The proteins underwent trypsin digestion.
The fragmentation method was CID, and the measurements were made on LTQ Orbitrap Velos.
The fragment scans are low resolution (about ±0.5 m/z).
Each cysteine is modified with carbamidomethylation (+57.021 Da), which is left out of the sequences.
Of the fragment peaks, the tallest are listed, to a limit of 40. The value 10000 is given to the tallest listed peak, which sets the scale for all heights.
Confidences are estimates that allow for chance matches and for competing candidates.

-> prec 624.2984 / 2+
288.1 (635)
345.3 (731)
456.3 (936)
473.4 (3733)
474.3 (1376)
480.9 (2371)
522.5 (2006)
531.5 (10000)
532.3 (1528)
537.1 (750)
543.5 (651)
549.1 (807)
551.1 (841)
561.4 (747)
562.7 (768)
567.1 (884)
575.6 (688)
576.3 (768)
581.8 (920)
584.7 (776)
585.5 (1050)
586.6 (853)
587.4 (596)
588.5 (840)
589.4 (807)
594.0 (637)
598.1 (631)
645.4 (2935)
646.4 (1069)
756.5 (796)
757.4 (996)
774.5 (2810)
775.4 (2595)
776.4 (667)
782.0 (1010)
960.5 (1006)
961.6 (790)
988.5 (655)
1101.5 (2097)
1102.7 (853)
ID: GETGEQ[+0.9840]GDRGIK
Est. probability: 0.95
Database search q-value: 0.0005
Precursor neutral mass: 1246.582 Da
Order not fixed by the main ion series: G1-E2, R9-G10
Peak annotations:
mz,ion
288.1,b3
345.3,b4
456.3,b5-H2O
473.4,y4
480.9,y9^2+
522.5,y10-H2O^2+
531.5,y10^2+
588.5,y5
645.4,y6
646.4,y6 isotope
756.5,y7-H2O
757.4,y7-NH3 or b8-H2O
774.5,y7
960.5,y9
961.6,y9 isotope
988.5,b10
1101.5,b11
1102.7,b11 isotope